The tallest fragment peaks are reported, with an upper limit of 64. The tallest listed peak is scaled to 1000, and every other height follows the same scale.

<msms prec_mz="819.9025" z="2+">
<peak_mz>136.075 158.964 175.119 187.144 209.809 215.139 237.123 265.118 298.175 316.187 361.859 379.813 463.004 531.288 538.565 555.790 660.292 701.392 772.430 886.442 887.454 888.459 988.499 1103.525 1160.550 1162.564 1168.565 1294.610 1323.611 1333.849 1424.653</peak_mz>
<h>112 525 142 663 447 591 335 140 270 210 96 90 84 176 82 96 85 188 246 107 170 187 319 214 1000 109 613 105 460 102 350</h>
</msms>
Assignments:
1160.550: y11
187.144: a2
215.139: b2
1323.611: y12
1424.653: y13
237.123: int TY-CO
988.499: y9
298.175: b3-H2O
772.430: y7
1103.525: y10
316.187: b3
701.392: y6
888.459: y8 iso1
531.288: y4
887.454: y8
175.119: y1
265.118: int TY
136.075: immonium Y
Best hit: TLTYGDTDAAVQLDR (99%)
Modifications: none
Chemical formula: C69H111N19O27
Intensity explained: 69%
Cleavages seen: 10 of 14
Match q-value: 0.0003
Organism: Candidatus Nitrosocaldus
Precursor neutral mass: 1637.790 Da
Order not shown by the fragments: T1-L2, A10-V11, Q12-D14

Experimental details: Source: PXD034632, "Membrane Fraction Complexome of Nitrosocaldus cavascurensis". Material from Candidatus Nitrosocaldus cavascurensis was analysed. Sample conditions: material: cell membrane fraction; medium: freshwater medium with 1 mM ammonium chloride and 1 mM pyruvate; setting: bioreactor batch culture at 68 °C, pH 7.0; extract: n-dodecyl-beta-D-maltoside solubilized membrane proteins, blue-native PAGE gel bands. Digestion protease: trypsin. Instrument for these spectra: Q Exactive HF. Peaks come from MaxQuant's processed lists, in which most multiply charged fragments are given as 1+.